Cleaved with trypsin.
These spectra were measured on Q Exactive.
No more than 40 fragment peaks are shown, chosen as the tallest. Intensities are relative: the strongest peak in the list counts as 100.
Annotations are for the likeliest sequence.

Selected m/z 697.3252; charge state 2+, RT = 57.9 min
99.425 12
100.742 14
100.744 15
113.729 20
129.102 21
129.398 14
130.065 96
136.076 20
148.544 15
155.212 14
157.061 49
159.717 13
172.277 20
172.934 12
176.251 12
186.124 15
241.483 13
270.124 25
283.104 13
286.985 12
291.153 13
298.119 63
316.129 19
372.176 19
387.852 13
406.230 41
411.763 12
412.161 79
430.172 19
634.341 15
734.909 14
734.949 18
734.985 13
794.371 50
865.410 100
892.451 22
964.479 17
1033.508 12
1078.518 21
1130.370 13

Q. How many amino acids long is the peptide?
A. The peptide has 12 residues.

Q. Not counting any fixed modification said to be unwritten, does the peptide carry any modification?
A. Modified: yes (carbamidomethylation on C6).

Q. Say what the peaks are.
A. 129.102 is y1-18, 298.119 is b2-18, 316.129 is b2, 406.230 is y4, 412.161 is b3-18, 430.172 is b3, 634.341 is y6, 794.371 is y7, 865.410 is y8, 964.479 is y9, 1078.518 is y10

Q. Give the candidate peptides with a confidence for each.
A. EWNVAC(cam)VETSAK (prob. 99%)